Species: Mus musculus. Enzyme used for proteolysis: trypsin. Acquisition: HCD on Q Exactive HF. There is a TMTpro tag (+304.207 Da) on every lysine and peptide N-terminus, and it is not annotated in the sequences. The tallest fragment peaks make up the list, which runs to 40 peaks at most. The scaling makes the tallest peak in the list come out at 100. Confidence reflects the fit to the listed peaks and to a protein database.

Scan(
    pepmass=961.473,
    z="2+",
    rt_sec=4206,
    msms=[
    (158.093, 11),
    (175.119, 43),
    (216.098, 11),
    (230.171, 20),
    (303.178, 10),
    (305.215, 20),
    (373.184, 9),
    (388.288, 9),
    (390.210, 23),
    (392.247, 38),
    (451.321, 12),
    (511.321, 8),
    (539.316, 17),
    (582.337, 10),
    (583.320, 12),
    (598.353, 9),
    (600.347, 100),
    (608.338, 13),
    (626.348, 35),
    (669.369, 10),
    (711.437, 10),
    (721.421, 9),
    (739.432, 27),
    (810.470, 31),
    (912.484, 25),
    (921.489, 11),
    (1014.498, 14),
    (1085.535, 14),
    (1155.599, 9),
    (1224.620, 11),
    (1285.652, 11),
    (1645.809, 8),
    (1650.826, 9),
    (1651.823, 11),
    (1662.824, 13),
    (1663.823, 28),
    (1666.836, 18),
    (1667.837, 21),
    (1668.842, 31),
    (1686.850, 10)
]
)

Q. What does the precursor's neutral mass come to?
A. That works out to 1920.931 Da: (m/z − 1.00728) × 2.

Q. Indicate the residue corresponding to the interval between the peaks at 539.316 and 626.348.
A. That is a gap of 87.032, so it matches serine (S) (residue mass 87.032).

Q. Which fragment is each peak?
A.
- y1-NH3, 158.093
- y1, 175.119
- internal-SQ, 216.098
- y2, 303.178
- whole tag, 305.215
- y3-NH3, 373.184
- y3, 390.210
- b1, 392.247
- a2, 511.321
- b2, 539.316
- y5-H2O, 582.337
- y5-NH3, 583.320
- a3, 598.353
- y5, 600.347
- b3-H2O, 608.338
- b3, 626.348
- y6-H3PO4, 669.369
- a4, 711.437
- b4-H2O, 721.421
- b4, 739.432
- b5, 810.470
- p-H3PO4^2+, 912.484
- y10-H3PO4, 1014.498
- y11-H3PO4, 1085.535
- b9, 1155.599
- b10-H3PO4, 1224.620
- y13-H3PO4, 1285.652

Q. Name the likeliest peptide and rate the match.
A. SFSLASSGNS[Phospho]PISQR
Posterior probability: 99%
Also possible: -

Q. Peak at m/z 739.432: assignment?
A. The ion at m/z 739.432 is b4, corresponding to the first 4 residues (SFSL), charge 1+.

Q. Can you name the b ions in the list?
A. b1, b2, b3, b4, b5 and b9.

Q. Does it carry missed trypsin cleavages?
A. Missed sites: 0.

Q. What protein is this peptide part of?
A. Oxysterol-binding protein-related protein 11 (Osbpl11, Q8CI95), residues 177 to 191.